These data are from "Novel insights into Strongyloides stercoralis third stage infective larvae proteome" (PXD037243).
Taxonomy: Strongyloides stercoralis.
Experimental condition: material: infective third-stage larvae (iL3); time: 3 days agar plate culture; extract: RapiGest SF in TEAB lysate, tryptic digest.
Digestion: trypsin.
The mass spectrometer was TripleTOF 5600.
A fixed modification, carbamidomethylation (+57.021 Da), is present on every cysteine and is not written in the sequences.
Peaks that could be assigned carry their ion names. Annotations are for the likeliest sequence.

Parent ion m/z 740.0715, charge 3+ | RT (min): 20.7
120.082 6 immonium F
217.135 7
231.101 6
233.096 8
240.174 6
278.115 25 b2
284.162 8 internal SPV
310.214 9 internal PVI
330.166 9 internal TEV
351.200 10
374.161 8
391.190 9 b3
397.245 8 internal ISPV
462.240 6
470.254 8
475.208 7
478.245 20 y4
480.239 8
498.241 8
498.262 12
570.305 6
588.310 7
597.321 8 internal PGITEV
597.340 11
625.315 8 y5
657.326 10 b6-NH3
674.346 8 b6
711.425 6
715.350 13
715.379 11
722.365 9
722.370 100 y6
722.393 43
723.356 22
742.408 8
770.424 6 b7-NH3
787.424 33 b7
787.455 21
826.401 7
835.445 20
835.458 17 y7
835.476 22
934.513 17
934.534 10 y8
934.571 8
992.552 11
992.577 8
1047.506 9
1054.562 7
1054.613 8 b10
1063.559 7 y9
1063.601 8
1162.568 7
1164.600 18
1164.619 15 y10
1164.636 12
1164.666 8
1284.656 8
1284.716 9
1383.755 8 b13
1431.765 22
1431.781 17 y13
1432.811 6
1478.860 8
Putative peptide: YNISPVIPGITEVIPFETTK
How sure: near certain
Precursor mass error: -0.3 ppm
Bond coverage: 11 of 19